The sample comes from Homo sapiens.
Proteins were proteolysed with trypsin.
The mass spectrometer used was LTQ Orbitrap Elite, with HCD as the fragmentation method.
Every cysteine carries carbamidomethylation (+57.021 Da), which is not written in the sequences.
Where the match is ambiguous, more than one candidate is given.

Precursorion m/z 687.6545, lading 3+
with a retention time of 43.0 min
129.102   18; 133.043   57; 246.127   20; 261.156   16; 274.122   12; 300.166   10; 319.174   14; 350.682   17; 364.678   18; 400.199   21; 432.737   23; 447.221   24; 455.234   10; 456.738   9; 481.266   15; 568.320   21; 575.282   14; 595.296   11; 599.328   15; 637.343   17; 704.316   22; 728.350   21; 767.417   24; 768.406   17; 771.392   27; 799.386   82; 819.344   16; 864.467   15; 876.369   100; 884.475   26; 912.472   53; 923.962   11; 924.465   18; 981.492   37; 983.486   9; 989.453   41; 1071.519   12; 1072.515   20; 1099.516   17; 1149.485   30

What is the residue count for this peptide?
18 amino acid residues.

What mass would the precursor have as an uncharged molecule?
A neutral mass of 2059.942 Da follows from (m/z − 1.00728) × 3.

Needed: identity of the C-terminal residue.
Lysine, i.e. K.

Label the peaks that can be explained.
261.156 [y2 +NK], 447.221 [y4 +GE], 575.282 [y5 +Q], 704.316 [y6 +E], 819.344 [y7 +D], 876.369 [y8 +G], 989.453 [y9 +I], 1149.485 [y10 +C], 455.234 [b4], 568.320 [b5 +L], 728.350 [b6 +C], 364.678 [b6 2+], 799.386 [b7 +A], 400.199 [b7 2+], 912.472 [b8 +L], 456.738 [b8 2+], 129.102 [y1-H2O], 771.392 [a7], 884.475 [a8], 246.127 [LC-CO internal], 274.122 [LC internal], 133.043 [imm(C(cam))]

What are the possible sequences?
#1 PRSNLCALCIGDEQGENK: high, 99%

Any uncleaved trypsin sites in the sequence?
The number of missed sites is 1: after R2.

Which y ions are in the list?
y2, y4, y5, y6, y7, y8, y9 and y10.

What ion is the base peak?
m/z 876.369 is due to y8, that is, the last 8 residues (GDEQGENK), charge 1+.